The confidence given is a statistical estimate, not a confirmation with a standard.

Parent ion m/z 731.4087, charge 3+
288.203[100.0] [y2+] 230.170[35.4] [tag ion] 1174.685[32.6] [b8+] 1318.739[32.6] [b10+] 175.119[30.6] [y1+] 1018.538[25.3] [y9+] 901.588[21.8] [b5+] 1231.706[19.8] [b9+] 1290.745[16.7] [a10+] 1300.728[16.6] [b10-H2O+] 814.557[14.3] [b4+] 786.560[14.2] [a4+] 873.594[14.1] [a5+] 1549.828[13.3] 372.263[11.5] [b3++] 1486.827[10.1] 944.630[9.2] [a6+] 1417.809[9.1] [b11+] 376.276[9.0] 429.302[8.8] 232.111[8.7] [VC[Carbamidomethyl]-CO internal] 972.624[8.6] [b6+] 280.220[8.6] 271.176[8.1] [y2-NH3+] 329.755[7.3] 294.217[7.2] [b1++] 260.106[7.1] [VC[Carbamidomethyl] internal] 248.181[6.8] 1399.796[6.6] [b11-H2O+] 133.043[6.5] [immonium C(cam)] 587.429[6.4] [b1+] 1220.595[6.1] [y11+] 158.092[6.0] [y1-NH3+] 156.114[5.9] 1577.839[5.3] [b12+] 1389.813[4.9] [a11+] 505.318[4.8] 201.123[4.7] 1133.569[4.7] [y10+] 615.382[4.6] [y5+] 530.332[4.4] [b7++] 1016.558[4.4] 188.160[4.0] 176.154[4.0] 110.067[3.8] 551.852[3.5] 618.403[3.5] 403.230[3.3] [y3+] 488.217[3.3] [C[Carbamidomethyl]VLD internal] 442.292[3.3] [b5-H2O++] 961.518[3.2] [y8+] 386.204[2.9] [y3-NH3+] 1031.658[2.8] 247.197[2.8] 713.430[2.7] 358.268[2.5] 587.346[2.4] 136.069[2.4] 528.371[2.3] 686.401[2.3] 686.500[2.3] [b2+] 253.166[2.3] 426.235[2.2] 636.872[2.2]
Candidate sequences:
- [TMT6plex]-K[TMT6plex]VGASASDGSVC[Carbamidomethyl]VLDLR	high
Precursor error: +0.3 ppm
Share of listed intensity explained: 80%
Precursor neutral mass: 2191.204 Da
Peptide ends: one end was not made by the enzyme

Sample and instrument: The specimen is from Homo sapiens. Recorded for this sample: material: secretome (cell culture supernatant). Proteins were subjected to digestion with trypsin. Run on Q Exactive.